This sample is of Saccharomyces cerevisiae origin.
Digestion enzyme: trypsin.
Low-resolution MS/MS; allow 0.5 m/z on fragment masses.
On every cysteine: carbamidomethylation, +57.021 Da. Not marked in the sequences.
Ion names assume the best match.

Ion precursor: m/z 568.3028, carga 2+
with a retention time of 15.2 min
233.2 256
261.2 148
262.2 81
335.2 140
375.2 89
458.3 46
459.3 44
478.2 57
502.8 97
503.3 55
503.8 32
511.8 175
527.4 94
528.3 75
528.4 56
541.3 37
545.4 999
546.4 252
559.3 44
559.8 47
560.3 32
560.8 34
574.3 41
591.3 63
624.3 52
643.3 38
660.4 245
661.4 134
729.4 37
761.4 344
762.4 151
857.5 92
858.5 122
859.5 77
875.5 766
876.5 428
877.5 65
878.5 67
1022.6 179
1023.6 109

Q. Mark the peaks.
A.
| m/z | ion |
|---|---|
| 233.2 | a(2) |
| 261.2 | b(2) |
| 335.2 | y(3) |
| 375.2 | b(3) |
| 458.3 | b(4)-H2O |
| 502.8 | y(9)-H2O^2 |
| 511.8 | y(9)^2 |
| 527.4 | y(5)-H2O |
| 545.4 | y(5) |
| 546.4 | y(5)+i |
| 559.3 | precursor-H2O^2 |
| 574.3 | b(5)-NH3 |
| 591.3 | b(5) |
| 643.3 | y(6)-NH3 |
| 660.4 | y(6) |
| 661.4 | y(6)+i |
| 761.4 | y(7) |
| 762.4 | y(7)+i |
| 857.5 | y(8)-H2O |
| 858.5 | y(8)-NH3 |
| 859.5 | y(8)-NH3+i |
| 875.5 | y(8) |
| 876.5 | y(8)+i |
| 1022.6 | y(9) |
| 1023.6 | y(9)+i |

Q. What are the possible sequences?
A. IFNTDPLTSK
Match probability: 0.99